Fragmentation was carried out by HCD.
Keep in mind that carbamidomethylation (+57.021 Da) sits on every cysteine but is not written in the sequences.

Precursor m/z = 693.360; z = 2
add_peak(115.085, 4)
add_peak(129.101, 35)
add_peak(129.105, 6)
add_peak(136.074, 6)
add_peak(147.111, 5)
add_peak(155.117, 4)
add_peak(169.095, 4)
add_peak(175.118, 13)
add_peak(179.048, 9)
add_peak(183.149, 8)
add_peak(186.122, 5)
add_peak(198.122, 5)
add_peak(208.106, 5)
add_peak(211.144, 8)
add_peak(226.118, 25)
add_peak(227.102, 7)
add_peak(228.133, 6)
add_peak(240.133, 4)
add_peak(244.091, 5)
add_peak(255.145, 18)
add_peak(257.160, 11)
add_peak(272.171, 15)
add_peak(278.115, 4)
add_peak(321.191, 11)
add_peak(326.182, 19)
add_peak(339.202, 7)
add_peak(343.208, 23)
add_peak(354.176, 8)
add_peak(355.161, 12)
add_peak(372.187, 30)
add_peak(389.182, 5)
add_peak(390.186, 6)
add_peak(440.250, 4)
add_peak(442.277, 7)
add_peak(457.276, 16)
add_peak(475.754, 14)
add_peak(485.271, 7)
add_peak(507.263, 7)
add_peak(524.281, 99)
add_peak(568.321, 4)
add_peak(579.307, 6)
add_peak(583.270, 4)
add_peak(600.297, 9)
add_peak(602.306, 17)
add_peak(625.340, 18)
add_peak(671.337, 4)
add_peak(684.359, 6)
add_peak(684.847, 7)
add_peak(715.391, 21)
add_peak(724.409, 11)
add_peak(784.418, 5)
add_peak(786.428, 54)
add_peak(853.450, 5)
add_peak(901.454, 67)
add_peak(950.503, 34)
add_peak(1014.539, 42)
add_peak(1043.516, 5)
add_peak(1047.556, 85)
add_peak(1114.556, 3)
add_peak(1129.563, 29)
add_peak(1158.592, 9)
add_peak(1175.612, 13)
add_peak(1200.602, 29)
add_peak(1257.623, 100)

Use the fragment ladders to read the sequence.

Neutral mass 1384.705 Da (precursor m/z 693.360, 2+).

In the y series, reading runs from the C-terminus and begins at water plus a proton (19.018):
y1 175.118: +156.100 = R
y2 272.171: +97.053 = P
y3 343.208: +71.037 = A
y4 442.277: +99.069 = V
y5 602.306: +160.029 = C(+57.02)
y6 715.391: +113.085 = L/I
y7 786.428: +71.037 = A
y8 901.454: +115.026 = D
y9 1014.539: +113.085 = L/I
y10 1129.563: +115.024 = D
y11 1200.602: +71.039 = A
y12 1257.623: +57.021 = G
Step from the final y ion to the whole peptide (MH+): 128.09 = K

b-ion series, N-terminus onward, starting at 1.007 (a proton):
b2 186.122: +185.115 = possibly G + K (order not shown)
b3 257.160: +71.038 = A
b4 372.187: +115.027 = D
b5 485.271: +113.084 = L/I
b6 600.297: +115.026 = D
b7 671.337: +71.040 = A
b8 784.418: +113.081 = L/I
b10 1043.516: +259.098 = possibly C(+57.02) + V, or M + Q (order not shown)
b11 1114.556: +71.040 = A
Between the last b ion and the whole peptide (MH+ - H2O): 253.15 = possibly P + R (order not shown)

It matches KGADIDALCVAPR, which is 1384.713 Da by calculation. The mass differences alone cannot distinguish L from I.

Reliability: 0.90
Assignments: 1257.623: y12+, 901.454: y8+, 786.428: y7+, 1014.539: y9+, 372.187: b4+, 1129.563: y10+, 1200.602: y11+, 343.208: y3+, 715.391: y6+, 326.182: y3-NH3+, 255.145: y2-NH3+, 602.306: y5+, 457.276: a5+, 272.171: y2+, 175.118: y1+, 355.161: b4-NH3+, 257.160: b3+, 600.297: b6+, 354.176: b4-H2O+, 684.847: p-NH3++, 442.277: y4+, 485.271: b5+, 684.359: p-H2O++, 186.122: b2+, 784.418: b8+, 244.091: GAD internal, 1043.516: b10+, 583.270: b6-NH3+, 169.095: b2-NH3+, 240.133: b3-NH3+, 671.337: b7+, 1114.556: b11+